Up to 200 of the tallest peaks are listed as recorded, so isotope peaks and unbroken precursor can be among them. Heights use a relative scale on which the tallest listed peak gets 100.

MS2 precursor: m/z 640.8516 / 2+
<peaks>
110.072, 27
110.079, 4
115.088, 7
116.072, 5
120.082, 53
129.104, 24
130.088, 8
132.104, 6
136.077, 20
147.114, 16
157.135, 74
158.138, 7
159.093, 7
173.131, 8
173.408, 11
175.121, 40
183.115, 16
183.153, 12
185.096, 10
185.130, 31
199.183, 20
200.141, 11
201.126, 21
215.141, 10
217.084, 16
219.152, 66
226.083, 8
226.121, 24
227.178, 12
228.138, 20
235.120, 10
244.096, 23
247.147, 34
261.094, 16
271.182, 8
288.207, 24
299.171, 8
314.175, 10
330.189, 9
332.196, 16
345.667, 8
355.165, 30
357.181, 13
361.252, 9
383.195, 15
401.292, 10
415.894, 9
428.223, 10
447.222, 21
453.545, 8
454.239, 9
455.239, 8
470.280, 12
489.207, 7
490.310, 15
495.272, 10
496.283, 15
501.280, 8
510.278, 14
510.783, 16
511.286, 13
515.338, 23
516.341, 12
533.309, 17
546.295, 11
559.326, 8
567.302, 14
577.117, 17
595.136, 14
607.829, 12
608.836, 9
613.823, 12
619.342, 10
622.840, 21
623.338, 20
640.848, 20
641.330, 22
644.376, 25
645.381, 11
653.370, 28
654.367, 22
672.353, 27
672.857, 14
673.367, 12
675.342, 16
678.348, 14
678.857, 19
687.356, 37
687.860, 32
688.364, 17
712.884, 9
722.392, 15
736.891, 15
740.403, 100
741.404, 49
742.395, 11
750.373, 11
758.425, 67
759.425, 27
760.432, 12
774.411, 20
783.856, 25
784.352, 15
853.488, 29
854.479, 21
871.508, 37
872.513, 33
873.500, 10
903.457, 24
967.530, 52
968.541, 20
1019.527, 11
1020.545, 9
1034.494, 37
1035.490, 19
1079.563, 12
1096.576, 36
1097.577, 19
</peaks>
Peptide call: ALENLSYTTLR (0.99)
Mods: none; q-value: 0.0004; Measured neutral mass: 1279.689 Da; Order not fixed by the main ion series: A1-L2, Y7-T9
Peak labels:
740.40	y6
157.14	a2
967.53	y8
741.40	y6 isotope
175.12	y1
1096.58	y9
185.13	b2
853.49	y7
653.37	y5
288.21	y2
968.54	y8 isotope
136.08	Y immonium
1097.58	y9 isotope
722.39	y6-H2O
357.18	int(LEN)
428.22	b4
314.18	b3
271.18	y2-NH3
158.14	a2 isotope
Probable second peptide in the scan: FVMEVEVDGQK (2+), giving y1 147.11, b2 247.15, y3 332.20, y4 447.22, y5 546.30, y6 675.34, y7 774.41, y8 903.46, y9 1034.49

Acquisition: Protease for the digest: trypsin. Fragmentation: HCD; instrument: Orbitrap Fusion.